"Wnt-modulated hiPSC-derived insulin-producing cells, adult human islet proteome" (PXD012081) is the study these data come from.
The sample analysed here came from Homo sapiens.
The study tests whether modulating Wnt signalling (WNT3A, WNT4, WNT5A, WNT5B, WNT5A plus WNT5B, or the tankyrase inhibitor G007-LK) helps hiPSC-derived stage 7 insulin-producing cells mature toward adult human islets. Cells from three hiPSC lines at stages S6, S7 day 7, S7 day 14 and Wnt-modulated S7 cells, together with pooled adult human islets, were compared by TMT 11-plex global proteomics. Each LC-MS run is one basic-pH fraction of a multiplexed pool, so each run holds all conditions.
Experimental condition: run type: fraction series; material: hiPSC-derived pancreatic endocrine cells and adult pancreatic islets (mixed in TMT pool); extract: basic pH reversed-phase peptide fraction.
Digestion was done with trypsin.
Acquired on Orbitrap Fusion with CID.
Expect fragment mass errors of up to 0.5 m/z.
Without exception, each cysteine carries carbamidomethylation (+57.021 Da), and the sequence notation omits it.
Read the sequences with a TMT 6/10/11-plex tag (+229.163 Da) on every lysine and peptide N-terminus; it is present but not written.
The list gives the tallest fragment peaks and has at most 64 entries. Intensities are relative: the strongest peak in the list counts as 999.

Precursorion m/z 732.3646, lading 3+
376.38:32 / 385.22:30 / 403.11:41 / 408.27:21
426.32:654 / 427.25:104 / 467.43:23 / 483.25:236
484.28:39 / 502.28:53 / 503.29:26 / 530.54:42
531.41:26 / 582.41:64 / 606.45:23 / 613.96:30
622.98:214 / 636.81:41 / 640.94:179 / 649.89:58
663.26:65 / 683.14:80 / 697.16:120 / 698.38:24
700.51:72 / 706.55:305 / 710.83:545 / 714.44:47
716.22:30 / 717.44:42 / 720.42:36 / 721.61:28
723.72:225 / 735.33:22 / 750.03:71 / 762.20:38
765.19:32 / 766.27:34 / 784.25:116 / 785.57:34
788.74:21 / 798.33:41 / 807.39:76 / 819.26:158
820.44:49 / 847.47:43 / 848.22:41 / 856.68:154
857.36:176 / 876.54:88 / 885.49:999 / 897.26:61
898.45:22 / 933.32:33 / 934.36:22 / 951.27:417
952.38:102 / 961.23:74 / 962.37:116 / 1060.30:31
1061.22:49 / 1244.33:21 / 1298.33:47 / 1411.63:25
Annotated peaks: 426.32 y4 | 427.25 y4 iso1 | 483.25 y5 | 484.28 y5 iso1 | 582.41 y6 | 606.45 b3 | 622.98 y12^2 | 640.94 b9-H2O^2 | 649.89 b9^2 | 697.16 y7 | 706.55 b10^2 | 735.33 b4 | 750.03 b11^2 | 766.27 y8-H2O | 784.25 y8 | 807.39 b12^2 | 857.36 b13^2 | 876.54 b14-H2O^2 | 885.49 b14^2 | 951.27 b6 | 952.38 b6 iso1 | 1411.63 b10
Candidate: FTQESEPSYISDVGPPGR (0.99)
PTMs: only the fixed ones
Monoisotopic mass: 2194.0745 Da
Mass error: -1.2 ppm
Taxon: Homo sapiens
Precursor neutral mass: 2194.072 Da
Peptide ends: one end was not made by the enzyme